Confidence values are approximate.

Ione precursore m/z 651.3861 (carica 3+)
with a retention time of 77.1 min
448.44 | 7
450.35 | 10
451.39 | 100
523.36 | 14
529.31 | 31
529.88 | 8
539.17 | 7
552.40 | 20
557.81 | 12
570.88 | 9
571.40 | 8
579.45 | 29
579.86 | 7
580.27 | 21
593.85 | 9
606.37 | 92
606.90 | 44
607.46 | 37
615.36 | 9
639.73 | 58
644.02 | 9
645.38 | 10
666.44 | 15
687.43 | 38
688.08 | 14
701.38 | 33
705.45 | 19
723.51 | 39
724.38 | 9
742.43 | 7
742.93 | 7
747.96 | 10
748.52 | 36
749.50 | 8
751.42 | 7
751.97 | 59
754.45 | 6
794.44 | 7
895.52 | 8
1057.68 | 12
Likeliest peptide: [TMTpro]-MAGAIPLVTAGSQK[TMTpro]
Conf.: 99%
PTMs: a TMTpro tag on the N-terminus and a TMTpro tag on K14
Error: -2.9 ppm
Matched intensity: 56%
Cleavages seen: 7 of 13
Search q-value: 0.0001
From protein: Quinone oxidoreductase PIG3 (TP53I3, Q53FA7)
Residues: 163-176
Observed mass: 1951.136 Da
Fragment ions:
y1	451.39
b10-H2O++	606.37
y4	723.51
b12++	687.43
b5	748.52
b8++	529.31
y2	579.45
y4-H2O	705.45
y3	666.44
b8	1057.68
b9-H2O++	570.88
b11++	644.02
b10++	615.36
y4 isotope	724.38
b5 isotope	749.50
y6	895.52
y5	794.44
b9++	579.86
b13-H2O++	742.43
b13++	751.42
y6++	448.44

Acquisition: Material from Homo sapiens was analysed. Recorded for this sample: material: cultured cells; mixed conditions: mesothelioma patient-derived cell lines 7T, 8T, 13T and healthy primary control cells. Enzyme used for proteolysis: trypsin. The instrument in this experiment was Orbitrap Fusion Lumos; ions were fragmented by CID. Low-resolution MS/MS; allow 0.5 m/z on fragment masses.